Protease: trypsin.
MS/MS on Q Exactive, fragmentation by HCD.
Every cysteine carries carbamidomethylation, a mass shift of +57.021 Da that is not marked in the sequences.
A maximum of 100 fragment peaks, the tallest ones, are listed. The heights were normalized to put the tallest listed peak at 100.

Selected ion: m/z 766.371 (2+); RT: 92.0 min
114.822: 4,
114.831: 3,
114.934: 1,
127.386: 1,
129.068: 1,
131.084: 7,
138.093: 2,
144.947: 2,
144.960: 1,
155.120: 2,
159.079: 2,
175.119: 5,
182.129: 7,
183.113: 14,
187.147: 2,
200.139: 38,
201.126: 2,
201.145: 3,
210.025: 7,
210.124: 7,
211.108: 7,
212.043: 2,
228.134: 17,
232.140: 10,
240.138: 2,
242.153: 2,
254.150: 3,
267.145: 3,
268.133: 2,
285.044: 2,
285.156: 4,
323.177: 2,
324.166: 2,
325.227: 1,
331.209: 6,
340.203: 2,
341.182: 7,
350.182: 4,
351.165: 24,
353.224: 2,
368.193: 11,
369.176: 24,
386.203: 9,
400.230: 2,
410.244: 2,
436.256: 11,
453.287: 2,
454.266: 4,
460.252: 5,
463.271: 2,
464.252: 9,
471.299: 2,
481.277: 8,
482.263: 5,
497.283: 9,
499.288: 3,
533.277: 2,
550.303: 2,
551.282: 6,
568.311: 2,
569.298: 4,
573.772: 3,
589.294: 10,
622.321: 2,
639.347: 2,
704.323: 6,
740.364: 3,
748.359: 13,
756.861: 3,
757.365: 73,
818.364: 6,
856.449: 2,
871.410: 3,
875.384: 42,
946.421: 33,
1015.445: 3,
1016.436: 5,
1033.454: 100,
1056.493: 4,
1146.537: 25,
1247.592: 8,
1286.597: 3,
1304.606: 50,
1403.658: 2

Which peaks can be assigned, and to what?
* 175.119 = y1
* 232.140 = y2
* 331.209 = y3
* 460.252 = y4
* 589.294 = y5
* 704.323 = y6
* 818.364 = y7
* 875.384 = y8
* 946.421 = y9
* 1033.454 = y10
* 1146.537 = y11
* 573.772 = y11^2
* 1247.592 = y12
* 1304.606 = y13
* 228.134 = b2
* 285.156 = b3
* 386.203 = b4
* 499.288 = b5
* 1015.445 = y10-H2O
* 1016.436 = y10-NH3
* 1286.597 = y13-H2O
* 210.124 = b2-H2O
* 211.108 = b2-NH3
* 267.145 = b3-H2O
* 268.133 = b3-NH3
* 368.193 = b4-H2O
* 369.176 = b4-NH3
* 481.277 = b5-H2O
* 482.263 = b5-NH3
* 568.311 = b6-H2O
* 569.298 = b6-NH3
* 639.347 = b7-H2O
* 200.139 = a2
* 757.365 = precursor-H2O^2
* 129.068 = int(AG)
* 201.145 = a2+i

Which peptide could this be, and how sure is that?
QVGTISAGNDEEVGR
P(correct): 0.99

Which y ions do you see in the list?
y1, y2, y3, y4, y5, y6, y7, y8, y9, y10, y11, y12 and y13.